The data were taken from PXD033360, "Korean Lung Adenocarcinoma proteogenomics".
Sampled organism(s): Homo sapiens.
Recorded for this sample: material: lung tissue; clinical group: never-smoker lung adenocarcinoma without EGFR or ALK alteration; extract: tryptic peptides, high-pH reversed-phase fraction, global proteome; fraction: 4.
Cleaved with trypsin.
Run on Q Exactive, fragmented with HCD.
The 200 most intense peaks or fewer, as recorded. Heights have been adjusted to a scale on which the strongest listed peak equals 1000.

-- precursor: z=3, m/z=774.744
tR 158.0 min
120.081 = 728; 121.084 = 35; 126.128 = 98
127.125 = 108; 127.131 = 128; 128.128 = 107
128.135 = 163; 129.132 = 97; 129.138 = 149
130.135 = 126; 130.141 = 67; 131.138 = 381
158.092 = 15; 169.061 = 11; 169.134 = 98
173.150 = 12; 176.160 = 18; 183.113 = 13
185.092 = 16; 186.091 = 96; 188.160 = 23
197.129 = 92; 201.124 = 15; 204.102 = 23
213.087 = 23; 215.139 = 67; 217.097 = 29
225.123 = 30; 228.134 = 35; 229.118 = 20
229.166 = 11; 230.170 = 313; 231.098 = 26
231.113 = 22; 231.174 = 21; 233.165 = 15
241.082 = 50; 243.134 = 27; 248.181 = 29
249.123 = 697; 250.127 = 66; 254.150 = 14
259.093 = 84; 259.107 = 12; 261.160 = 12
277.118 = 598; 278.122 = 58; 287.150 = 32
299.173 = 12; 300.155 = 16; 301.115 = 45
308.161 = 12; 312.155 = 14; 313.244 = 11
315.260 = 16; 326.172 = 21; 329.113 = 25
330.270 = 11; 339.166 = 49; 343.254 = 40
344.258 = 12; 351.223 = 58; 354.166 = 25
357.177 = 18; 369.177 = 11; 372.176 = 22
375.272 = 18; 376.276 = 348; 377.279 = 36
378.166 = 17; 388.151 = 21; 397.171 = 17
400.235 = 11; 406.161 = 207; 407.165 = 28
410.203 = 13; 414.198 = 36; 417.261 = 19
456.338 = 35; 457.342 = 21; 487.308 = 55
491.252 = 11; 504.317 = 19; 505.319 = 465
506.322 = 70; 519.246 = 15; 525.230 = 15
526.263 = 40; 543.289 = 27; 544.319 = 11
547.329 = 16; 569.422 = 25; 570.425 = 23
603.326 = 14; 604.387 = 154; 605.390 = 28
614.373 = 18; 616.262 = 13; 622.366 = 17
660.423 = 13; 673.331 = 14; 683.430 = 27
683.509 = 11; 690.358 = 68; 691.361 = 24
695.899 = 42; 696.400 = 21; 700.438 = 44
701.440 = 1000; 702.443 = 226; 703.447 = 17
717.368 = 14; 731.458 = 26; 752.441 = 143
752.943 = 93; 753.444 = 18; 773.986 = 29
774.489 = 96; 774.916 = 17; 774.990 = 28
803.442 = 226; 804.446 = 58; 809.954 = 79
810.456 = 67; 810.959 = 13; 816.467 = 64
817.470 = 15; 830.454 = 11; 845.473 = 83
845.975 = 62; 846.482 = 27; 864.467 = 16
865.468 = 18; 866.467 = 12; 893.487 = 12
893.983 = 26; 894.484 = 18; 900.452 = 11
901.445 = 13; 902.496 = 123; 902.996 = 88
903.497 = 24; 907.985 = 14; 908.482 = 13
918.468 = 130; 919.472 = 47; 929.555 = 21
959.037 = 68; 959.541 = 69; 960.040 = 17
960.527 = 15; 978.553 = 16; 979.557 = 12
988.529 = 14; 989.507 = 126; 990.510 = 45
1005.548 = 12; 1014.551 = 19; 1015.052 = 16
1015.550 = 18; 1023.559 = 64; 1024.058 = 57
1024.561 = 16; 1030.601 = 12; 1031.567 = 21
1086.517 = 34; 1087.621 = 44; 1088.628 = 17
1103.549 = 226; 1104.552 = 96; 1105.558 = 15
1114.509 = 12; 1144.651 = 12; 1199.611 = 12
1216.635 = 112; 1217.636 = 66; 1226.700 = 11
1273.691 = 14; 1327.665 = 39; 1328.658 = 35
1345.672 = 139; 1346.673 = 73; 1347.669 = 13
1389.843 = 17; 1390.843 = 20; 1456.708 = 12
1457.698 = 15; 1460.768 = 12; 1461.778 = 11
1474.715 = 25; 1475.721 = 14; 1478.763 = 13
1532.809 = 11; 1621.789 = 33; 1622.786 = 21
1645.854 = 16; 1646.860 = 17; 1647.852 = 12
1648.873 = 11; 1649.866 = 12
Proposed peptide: FEELNADLFRGTLDPVEK(+229.16)
Certainty: secure
Mods: a TMT 6/10/11-plex tag on K18
Formula: C102[13C]4H165N24[15N]O33
Calculated monoisotopic mass: 2321.2106 Da
Share of listed intensity explained: 75%
Backbone bonds with an ion: 16 of 17
Organism: Homo sapiens
Neutral mass: 2321.210 Da
Order not shown by the fragments: F1-E2
Assigned peaks: 120.081 (immonium F), 121.084 (immonium F iso1), 126.128 (reporter ion), 127.125 (reporter ion), 127.131 (reporter ion), 128.128 (reporter ion), 128.135 (reporter ion), 129.132 (reporter ion), 129.138 (reporter ion), 130.135 (reporter ion), 130.141 (reporter ion), 131.138 (reporter ion), 169.134 (int PV-CO), 185.092 (int DP-CO), 197.129 (int PV), 201.124 (int DL-CO), 213.087 (int DP), 215.139 (int TL), 225.123 (int EL-H2O), 228.134 (int LN), 229.118 (int DL), 230.170 (tag ion), 231.098 (int EE-CO), 231.174 (tag ion iso1), 233.165 (int LF-CO), 241.082 (int EE-H2O), 243.134 (int EL), 249.123 (a2), 250.127 (a2 iso1), 259.093 (int EE), 259.107 (b2-H2O), 261.160 (int LF), 277.118 (b2), 278.122 (b2 iso1), 299.173 (int LNA), 300.155 (int ADL), 301.115 (int NAD), 312.155 (int DPV), 326.172 (int LDP), 339.166 (int ELN-H2O), 351.223 (y4²⁺), 354.166 (int EEL-H2O), 357.177 (int ELN), 372.176 (int EEL), 376.276 (y1), 377.279 (y1 iso1), 378.166 (a3), 388.151 (b3-H2O), 406.161 (b3), 407.165 (b3 iso1), 414.198 (int LNAD), 417.261 (int LFR), 487.308 (y2-H2O), 491.252 (a4), 505.319 (y2), 506.322 (y2 iso1), 519.246 (b4), 544.319 (y8²⁺), 604.387 (y3), 605.390 (y3 iso1), 616.262 (b5-NH3), 622.366 (y9²⁺), 683.430 (y4-H2O), 695.899 (y10²⁺), 696.400 (y10²⁺ iso1), 701.440 (y4), 702.443 (y4 iso1), 703.447 (y4 iso2), 752.441 (y11²⁺), 752.943 (y11²⁺ iso1), 753.444 (y11²⁺ iso2), 809.954 (y12²⁺), 810.456 (y12²⁺ iso1), 810.959 (y12²⁺ iso2), 816.467 (y5), 817.470 (y5 iso1), 845.473 (y13²⁺), 845.975 (y13²⁺ iso1), 846.482 (y13²⁺ iso2), 893.487 (y14-H2O²⁺), 893.983 (y14-NH3²⁺), 894.484 (y14-NH3²⁺ iso1), 900.452 (b16-H2O²⁺), 902.496 (y14²⁺), 902.996 (y14²⁺ iso1), 903.497 (y14²⁺ iso2), 929.555 (y6), 959.037 (y15²⁺), 959.541 (y15²⁺ iso1), 960.040 (y15²⁺ iso2), 1014.551 (y16-H2O²⁺), 1015.052 (y16-H2O²⁺ iso1), 1015.550 (y16-H2O²⁺ iso2), 1023.559 (y16²⁺), 1024.058 (y16²⁺ iso1), 1024.561 (y16²⁺ iso2), 1030.601 (y7), 1087.621 (y8), 1088.628 (y8 iso1), 1226.700 (y9-NH3), 1621.789 (b14), 1622.786 (b14 iso1)